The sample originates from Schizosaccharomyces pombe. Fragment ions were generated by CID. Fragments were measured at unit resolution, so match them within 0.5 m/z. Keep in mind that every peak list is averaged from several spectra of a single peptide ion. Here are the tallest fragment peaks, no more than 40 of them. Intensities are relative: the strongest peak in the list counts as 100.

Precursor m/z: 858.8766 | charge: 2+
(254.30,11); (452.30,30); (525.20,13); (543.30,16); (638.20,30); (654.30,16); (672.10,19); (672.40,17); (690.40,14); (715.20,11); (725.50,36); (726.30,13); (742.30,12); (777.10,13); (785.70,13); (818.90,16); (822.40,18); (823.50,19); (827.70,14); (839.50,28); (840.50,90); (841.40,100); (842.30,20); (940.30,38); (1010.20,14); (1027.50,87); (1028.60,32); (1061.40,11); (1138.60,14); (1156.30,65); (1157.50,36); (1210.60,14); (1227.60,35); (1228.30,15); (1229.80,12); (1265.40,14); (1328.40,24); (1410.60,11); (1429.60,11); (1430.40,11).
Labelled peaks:
| m/z | ion |
|---|---|
| 452.30 | y3 |
| 638.20 | y4 |
| 725.50 | y5 |
| 839.50 | y6 |
| 940.30 | y7 |
| 1027.50 | y8 |
| 1156.30 | y9 |
| 1227.60 | y10 |
| 1328.40 | y11 |
| 1429.60 | y12 |
| 715.20 | y12++ |
| 690.40 | b7 |
| 777.10 | b8 |
| 1265.40 | b12 |
| 822.40 | y6-NH3 |
| 1138.60 | y9-H2O |
| 1210.60 | y10-NH3 |
| 543.30 | b6-H2O |
| 672.40 | b7-H2O |
| 1061.40 | b11-H2O |
| 1410.60 | b13-H2O |
| 1028.60 | y8 13C |
| 1157.50 | y9 13C |
| 1430.40 | y12 13C |
Likeliest peptide: TGETTAESTNSWYNR
Match confidence: 0.99
Could also be: none in contention
Modified residues: none
Elemental formula: C71H105N21O29
Monoisotopic mass: 1715.7387 Da
Matched intensity: 61%
Backbone bonds with an ion: 10 of 14
Species: Schizosaccharomyces pombe
Order not fixed by the main ion series: T1-E3, Y13-R15